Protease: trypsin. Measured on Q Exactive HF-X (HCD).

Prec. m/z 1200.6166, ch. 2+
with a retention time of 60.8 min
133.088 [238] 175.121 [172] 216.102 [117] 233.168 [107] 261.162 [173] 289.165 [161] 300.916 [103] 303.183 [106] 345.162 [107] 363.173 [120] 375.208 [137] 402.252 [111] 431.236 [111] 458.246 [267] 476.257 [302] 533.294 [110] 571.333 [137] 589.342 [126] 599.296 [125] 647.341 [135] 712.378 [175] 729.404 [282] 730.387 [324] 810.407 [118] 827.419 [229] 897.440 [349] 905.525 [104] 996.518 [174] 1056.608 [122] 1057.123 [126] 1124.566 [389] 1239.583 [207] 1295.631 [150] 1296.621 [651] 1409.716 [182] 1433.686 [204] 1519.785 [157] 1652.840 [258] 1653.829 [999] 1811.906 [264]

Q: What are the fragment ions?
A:
y1 +R: 175.121
y2 +N: 289.165
y3 +L: 402.252
y4 +M: 533.294
y5 +N: 647.341
y6 +Y: 810.407
y7 +S: 897.440
y8 +V: 996.518
y9 +Q: 1124.566
y10 +N[Deamidated]: 1239.583
y11 +G: 1296.621
y12 +I: 1409.716
y14 +PF: 1653.829
y14(2+): 827.419
y16 +GT: 1811.906
b2 +IF: 261.162
b3 +N: 375.208
b4 +T: 476.257
b5 +L: 589.342
b4-H2O: 458.246
b5-H2O: 571.333
b7-H2O: 729.404
b7-NH3: 730.387
a2: 233.168
int(NT): 216.102
int(FNT-H2O): 345.162
int(FNT): 363.173

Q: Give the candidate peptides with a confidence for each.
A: IFNTLGTPFIGN[Deamidated]QVSYNMLNR (secure, 98%)

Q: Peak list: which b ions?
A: b2, b3, b4 and b5.

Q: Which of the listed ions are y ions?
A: y1, y2, y3, y4, y5, y6, y7, y8, y9, y10, y11, y12, y14 and y16.

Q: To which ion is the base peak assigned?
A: The peak at m/z 1653.829 belongs to y14, i.e. the last 14 residues (PFIGNQVSYNMLNR), charge 1+.

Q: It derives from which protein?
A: Aldo/keto reductase (KIJ12_08035, A0A9Q3XTG4, Leuconostoc gasicomitatum), residues 181 to 201 (shared; other genes: 1).